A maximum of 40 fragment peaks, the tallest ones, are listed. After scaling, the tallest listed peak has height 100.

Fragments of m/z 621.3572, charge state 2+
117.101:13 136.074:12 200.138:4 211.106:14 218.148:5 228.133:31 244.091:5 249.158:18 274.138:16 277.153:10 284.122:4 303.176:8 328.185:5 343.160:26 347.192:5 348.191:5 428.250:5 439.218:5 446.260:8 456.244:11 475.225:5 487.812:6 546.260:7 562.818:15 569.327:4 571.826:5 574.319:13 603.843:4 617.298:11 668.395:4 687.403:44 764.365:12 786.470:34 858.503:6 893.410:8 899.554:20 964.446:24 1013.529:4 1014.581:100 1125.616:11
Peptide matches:
#1 VQDLVLQVEAK	confident
Mods: none | Formula: C55H96N14O18 | Mass error: -2.3 ppm | Bond coverage: 9 of 10 | Precursor neutral mass: 1240.700 Da
Annotated peaks: 200.14 (a2) | 211.11 (b2-NH3) | 218.15 (y2) | 228.13 (b2) | 244.09 (int(QD)) | 328.19 (int(DLV)) | 343.16 (b3) | 347.19 (y3) | 428.25 (y4-H2O) | 439.22 (b4-NH3) | 446.26 (y4) | 456.24 (b4) | 562.82 (y10-H2O++) | 571.83 (y10++) | 574.32 (y5) | 668.40 (b6) | 687.40 (y6) | 786.47 (y7) | 899.55 (y8) | 1014.58 (y9) | 1125.62 (y10-NH3)

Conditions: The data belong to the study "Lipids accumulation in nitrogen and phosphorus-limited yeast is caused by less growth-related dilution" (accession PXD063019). Organisms in this study: Yarrowia lipolytica and Rhodotorula toruloides. Sample conditions: strain: IFO0880; material: cells; method: label-free data-dependent acquisition, Orbitrap Fusion Lumos. Digestion of the proteins employed trypsin. Dissociation method: HCD.